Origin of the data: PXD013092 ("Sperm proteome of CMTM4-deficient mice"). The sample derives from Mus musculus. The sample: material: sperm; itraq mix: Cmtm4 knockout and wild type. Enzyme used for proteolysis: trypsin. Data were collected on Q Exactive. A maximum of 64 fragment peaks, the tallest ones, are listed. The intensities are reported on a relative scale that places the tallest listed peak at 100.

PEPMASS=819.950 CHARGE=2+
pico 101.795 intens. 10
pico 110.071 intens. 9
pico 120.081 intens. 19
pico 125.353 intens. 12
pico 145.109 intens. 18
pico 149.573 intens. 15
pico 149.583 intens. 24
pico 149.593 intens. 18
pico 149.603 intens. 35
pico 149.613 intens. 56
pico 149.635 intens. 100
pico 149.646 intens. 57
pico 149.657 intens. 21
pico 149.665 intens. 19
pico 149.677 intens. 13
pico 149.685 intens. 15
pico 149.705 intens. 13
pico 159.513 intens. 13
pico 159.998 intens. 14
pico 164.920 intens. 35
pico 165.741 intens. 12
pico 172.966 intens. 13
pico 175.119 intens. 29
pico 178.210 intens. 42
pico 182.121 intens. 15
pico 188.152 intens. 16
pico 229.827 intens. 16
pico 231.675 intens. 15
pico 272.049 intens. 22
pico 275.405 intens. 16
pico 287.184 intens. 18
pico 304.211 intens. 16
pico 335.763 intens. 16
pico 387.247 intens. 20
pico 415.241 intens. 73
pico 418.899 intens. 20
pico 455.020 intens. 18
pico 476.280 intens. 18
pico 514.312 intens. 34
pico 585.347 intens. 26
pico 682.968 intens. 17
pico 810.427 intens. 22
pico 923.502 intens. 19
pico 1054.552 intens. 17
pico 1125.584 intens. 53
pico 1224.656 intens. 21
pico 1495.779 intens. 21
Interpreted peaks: b3 415.241, y10 1125.584, b4 514.312, y1 175.119, b5 585.347, y7 810.427, y11 1224.656, a3 387.247, y8 923.502, F immonium 120.081, cleaved tag 145.109, b2 287.184, y9 1054.552, a1 188.152
Plausible peptides:
1. [iTRAQ4plex]-AAQVAMIANFVGFR 0.99
Modifications: an iTRAQ 4-plex tag on the N-terminus; Molecular formula: C72[13C]3H119N20[15N]O18S; Calculated monoisotopic mass: 1637.8834 Da; Intensity explained: 34%; Backbone bonds with an ion: 7 of 13; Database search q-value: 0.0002; Source protein: Angiotensinogen (Agt, P11859); Position in protein: 94-107; Precursor neutral mass: 1637.885 Da; Residues the ladder does not order: A1-A2, A8-F13